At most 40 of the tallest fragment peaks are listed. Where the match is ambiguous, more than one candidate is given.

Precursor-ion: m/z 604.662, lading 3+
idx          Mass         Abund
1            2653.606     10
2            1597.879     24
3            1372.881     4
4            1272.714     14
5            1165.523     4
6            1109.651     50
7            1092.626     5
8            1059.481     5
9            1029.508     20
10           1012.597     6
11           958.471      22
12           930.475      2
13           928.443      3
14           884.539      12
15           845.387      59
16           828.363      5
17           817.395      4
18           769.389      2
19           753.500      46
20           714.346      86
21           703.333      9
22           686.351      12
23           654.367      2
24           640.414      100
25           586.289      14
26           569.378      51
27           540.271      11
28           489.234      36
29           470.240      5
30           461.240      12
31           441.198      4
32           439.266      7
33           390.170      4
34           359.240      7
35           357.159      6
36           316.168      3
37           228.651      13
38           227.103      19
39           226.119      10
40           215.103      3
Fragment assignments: b2 = 215.103; internal PQ = 226.119; internal PE = 227.103; y4^2 = 228.651; internal MLA = 316.168; internal PQM = 357.159; y3 = 359.240; y4-17 = 439.266; b4 = 441.198; internal PQML = 470.240; internal PEVY = 489.234; b5 = 540.271; y5 = 569.378; internal PEVYP = 586.289; y6 = 640.414; internal PQMLAL = 654.367; b6 = 703.333; internal PEVYPQ = 714.346; y7 = 753.500; y8 = 884.539; b8 = 928.443; y9 = 1012.597; b9 = 1059.481; y10-17 = 1092.626; y10 = 1109.651; y11 = 1272.714; y14 = 1597.879
Interpretation: DVPEVYPQMLALPIAR (prob. 0.99)
Modified residues: none | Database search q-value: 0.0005 | Taxon: Saccharomyces cerevisiae

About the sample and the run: This one is from Saccharomyces cerevisiae. The digest was prepared with trypsin. The data come from impact II. Fragments with a clear isotope pattern were recalculated as singly charged ions.